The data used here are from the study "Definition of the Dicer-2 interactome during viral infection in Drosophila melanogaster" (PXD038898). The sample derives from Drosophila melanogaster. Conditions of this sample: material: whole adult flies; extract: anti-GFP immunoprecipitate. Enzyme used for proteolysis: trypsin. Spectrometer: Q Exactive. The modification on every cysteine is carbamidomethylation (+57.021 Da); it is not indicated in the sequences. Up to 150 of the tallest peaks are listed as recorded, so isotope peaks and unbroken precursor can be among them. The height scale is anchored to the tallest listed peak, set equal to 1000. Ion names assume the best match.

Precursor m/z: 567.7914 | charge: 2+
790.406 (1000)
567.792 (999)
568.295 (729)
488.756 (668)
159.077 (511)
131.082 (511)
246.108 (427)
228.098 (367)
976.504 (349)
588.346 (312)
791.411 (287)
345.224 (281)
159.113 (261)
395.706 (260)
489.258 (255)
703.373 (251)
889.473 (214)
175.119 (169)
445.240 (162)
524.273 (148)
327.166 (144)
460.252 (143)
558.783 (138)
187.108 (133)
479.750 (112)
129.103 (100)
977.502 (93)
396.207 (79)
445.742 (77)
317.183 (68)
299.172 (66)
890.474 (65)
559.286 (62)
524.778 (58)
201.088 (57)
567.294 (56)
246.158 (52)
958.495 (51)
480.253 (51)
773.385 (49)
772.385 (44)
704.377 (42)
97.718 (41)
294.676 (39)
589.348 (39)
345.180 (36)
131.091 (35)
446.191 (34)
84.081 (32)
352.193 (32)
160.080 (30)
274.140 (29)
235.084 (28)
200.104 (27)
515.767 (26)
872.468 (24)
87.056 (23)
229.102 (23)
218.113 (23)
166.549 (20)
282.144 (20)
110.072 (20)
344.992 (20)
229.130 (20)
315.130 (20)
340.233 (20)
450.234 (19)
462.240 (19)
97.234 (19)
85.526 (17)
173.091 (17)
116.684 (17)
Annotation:
- 175.119: y1
- 246.158: y2
- 345.224: y3
- 460.252: y4
- 588.346: y5
- 294.676: y5++
- 703.373: y6
- 352.193: y6++
- 790.406: y7
- 395.706: y7++
- 889.473: y8
- 445.240: y8++
- 976.504: y9
- 488.756: y9++
- 524.273: y10++
- 159.077: b2
- 246.108: b3
- 345.180: b4
- 229.130: y2-NH3
- 773.385: y7-NH3
- 958.495: y9-H2O
- 479.750: y9-H2O++
- 228.098: b3-H2O
- 327.166: b4-H2O
- 131.082: a2
- 218.113: a3
- 317.183: a4
- 558.783: parent-H2O++
- 567.792: parent++
- 159.113: SV-CO internal
- 187.108: SV internal
- 274.140: SVS internal
- 446.191: SDKD internal
- 84.081: imm(K-NH3)
- 160.080: b2 M+1
- 229.102: b3-H2O M+1
- 396.207: y7++ M+1
- 445.742: y8++ M+1
- 480.253: y9-H2O++ M+1
- 489.258: y9++ M+1
- 524.778: y10++ M+1
- 559.286: parent-H2O++ M+1
- 568.295: parent++ M+1
- 589.348: y5 M+1
- 704.377: y6 M+1
- 791.411: y7 M+1
- 890.474: y8 M+1
- 977.502: y9 M+1
Sequence: SASVSDKDVAR (0.99)
Modifications: none; Molecular formula: C45H79N15O19; Bonds covered: 10 of 10; From protein: AT02348p (UQCR-C2, Q9VV75); Position in protein: 349-359; Residues the ladder does not order: none